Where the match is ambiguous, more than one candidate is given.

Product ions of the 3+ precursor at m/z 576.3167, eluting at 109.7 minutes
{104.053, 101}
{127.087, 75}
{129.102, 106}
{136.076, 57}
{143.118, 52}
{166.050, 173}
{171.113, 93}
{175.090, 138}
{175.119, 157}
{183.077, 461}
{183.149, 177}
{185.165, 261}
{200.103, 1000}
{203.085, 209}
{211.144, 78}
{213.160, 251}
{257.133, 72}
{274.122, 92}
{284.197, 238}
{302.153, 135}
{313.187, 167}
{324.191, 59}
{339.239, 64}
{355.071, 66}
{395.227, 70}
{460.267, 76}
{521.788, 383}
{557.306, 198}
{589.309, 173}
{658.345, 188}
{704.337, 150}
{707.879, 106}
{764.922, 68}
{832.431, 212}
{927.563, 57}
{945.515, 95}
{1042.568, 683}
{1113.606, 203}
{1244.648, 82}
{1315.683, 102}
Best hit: AQLVAMAPIKDEWVR, very strong
PTMs: none
Chemical formula: C78H127N21O21S
Mass error: +2.7 ppm
Backbone bonds with an ion: 12 of 14
Source protein: GPR1/FUN34/yaaH family protein (CHLRE_17g700750v5, A8IQG4)
Residues: 24-38
Organism: Chlamydomonas reinhardtii
Observed mass: 1725.928 Da
Explained peaks: 104.053 = imm(M), 143.118 = int. VA-CO, 171.113 = int. VA, 175.090 = int. AM-CO, 175.119 = y1, 183.077 = b2-NH3, 183.149 = int. PI-CO, 185.165 = int. LV-CO, 200.103 = b2, 203.085 = int. AM, 211.144 = int. PI, 213.160 = int. LV, 274.122 = int. AMA, 284.197 = int. LVA, 302.153 = int. VAM, 313.187 = b3, 339.239 = int. PIK, 395.227 = b4-NH3, 460.267 = y3, 521.788 = y8++, 557.306 = y9++, 589.309 = y4, 658.345 = y11++, 704.337 = y5, 707.879 = y12++, 832.431 = y6, 945.515 = y7, 1042.568 = y8, 1113.606 = y9, 1244.648 = y10, 1315.683 = y11

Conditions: The material is from Chlamydomonas reinhardtii. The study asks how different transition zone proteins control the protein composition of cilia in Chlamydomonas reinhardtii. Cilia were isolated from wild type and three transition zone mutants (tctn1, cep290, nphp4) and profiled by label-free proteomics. Sample details: strain: 21gr (CC-1690, mt+); genotype: wild type; material: cilia. The protein sample was treated with trypsin for digestion. For these measurements the instrument was Q Exactive HF and fragmentation was done by HCD.